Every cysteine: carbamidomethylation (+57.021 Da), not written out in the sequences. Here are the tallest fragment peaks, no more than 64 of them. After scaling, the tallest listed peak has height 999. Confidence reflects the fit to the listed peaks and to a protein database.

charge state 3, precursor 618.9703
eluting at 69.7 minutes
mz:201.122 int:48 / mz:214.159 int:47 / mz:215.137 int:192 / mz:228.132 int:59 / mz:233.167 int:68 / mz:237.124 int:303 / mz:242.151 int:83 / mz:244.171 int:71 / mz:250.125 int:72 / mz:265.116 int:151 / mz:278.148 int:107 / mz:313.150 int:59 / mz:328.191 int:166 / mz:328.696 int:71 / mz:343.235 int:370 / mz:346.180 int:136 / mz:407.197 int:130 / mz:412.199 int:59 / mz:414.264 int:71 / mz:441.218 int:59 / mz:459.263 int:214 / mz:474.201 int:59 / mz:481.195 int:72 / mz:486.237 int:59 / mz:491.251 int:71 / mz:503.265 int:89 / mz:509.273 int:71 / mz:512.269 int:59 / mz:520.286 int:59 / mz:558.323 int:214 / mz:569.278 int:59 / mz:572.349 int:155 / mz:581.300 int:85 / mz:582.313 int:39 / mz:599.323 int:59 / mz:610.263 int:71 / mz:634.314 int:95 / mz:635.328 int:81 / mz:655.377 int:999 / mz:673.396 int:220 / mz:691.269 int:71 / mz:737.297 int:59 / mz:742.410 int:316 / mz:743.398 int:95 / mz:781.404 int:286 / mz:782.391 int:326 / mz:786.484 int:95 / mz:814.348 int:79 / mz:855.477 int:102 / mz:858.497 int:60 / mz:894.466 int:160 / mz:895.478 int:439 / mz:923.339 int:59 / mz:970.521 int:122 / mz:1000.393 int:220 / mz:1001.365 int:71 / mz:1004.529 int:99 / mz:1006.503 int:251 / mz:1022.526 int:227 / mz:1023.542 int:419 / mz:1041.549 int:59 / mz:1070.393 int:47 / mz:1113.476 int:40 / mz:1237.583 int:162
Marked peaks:
y3+ +PVK 343.235
y4+ +A 414.264
y6+ +GS 558.323
y7+ +P 655.377
y7++ 328.191
y8+ +S 742.410
y9+ +L 855.477
y10+ +D 970.521
y11+ +A 1041.549
b2+ +TY 265.116
b6+ 814.348
b8+ +AD 1000.393
b9+ +L 1113.476
y5-H2O++ 242.151
y11-H2O+ 1023.542
y11-H2O++ 512.269
b5-H2O+ 610.263
a2+ 237.124
internal-LS 201.122
internal-PGSA 313.150
internal-PGSAPV 509.273
Sequence: TYFSEWADLSPGSAPVK (firm)
Chemical formula: C86H123N19O27; Calculated mass: 1853.8836 Da; Bonds covered: 9 of 16; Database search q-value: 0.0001; Neutral mass: 1853.889 Da; Residues whose order the peaks leave open: T1-Y2, F3-W6, G12-S13, P15-K17

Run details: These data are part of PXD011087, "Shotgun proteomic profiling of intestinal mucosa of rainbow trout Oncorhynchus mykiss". The sample derives from Oncorhynchus mykiss. The digestion used trypsin. Data were collected on TripleTOF 5600.